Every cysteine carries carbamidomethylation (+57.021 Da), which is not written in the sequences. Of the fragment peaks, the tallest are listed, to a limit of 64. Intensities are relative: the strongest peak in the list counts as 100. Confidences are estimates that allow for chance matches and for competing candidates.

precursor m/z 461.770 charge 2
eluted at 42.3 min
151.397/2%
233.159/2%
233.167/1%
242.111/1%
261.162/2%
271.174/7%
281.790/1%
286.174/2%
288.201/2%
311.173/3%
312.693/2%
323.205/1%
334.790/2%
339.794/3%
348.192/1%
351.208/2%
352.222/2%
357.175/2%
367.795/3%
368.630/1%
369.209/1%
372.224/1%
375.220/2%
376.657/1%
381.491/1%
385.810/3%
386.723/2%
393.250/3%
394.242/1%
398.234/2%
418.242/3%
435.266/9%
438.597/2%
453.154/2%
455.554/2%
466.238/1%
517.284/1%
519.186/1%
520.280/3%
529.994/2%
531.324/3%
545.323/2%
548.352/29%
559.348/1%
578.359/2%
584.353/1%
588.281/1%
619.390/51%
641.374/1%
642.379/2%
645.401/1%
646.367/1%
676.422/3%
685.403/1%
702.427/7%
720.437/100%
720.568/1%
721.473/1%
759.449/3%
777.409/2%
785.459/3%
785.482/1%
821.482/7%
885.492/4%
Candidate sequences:
1. TTTALFLR, probability 0.99
Modified residues: none
Calculated mass: 921.5284 Da
Residues the ladder does not order: L7-R8
Assigned peaks:
y2-NH3 271.174
internal TAL 286.174
y2 288.201
b4-H2O 357.175
y3-NH3 418.242
y3 435.266
y4-NH3 531.324
y4 548.352
y5 619.390
y6-H2O 702.427
y6 720.437
y7 821.482

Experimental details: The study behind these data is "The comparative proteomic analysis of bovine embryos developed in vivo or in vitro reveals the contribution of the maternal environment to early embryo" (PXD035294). The sample originates from Bos taurus. Protease used: trypsin. Instrument: timsTOF.